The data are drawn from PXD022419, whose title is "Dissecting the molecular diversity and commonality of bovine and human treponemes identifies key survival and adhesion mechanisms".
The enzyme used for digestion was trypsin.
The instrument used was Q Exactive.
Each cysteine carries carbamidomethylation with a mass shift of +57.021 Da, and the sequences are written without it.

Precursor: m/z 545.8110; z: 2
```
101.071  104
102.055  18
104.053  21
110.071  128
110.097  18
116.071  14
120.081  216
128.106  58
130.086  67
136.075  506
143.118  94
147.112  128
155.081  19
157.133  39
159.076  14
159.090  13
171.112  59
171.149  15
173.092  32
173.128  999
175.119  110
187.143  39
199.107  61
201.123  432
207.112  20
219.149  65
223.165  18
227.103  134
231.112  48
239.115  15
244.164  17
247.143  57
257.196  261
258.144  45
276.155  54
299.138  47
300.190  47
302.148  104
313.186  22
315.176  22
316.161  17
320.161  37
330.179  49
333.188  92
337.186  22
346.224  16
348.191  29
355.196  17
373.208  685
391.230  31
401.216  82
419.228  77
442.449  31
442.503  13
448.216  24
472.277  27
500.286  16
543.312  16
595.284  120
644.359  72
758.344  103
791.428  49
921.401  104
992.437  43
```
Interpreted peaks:
* 102.06 = imm E
* 120.08 = imm F
* 130.09 = y1-NH3
* 147.11 = y1
* 155.08 = int. TA-H2O
* 173.09 = int. TA
* 173.13 = a2
* 199.11 = int. PE-CO
* 201.12 = b2
* 219.15 = int. VF-CO
* 227.10 = int. PE
* 247.14 = int. VF
* 258.14 = y2-H2O
* 276.16 = y2
* 300.19 = b3
* 302.15 = int. FTA-H2O
* 320.16 = int. FTA
* 330.18 = int. VFT-H2O
* 348.19 = int. VFT
* 355.20 = y3-H2O
* 373.21 = y3
* 419.23 = int. VFTA
* 472.28 = y4
* 543.31 = y5
* 644.36 = y6
* 791.43 = y7
Suggested sequence: TVVFTAVPEK
Assignment confidence: very high
Modifications: none | Molecular formula: C51H83N11O15 | Theoretical neutral mass: 1089.6070 Da | Precursor mass error: +0.4 ppm | Explained intensity: 59% | Cleavages seen: 8 of 9 | Protein match: BIG2 domain-containing protein (HMPREF9195_01291, A0AA87NSU6) | Location: 72-81
Probably co-isolated: VAYYFDSAR [z=2] - b2 171.11, y1 175.12, y3 333.19, y4 448.22, y5 595.28, y6 758.34, y7 921.40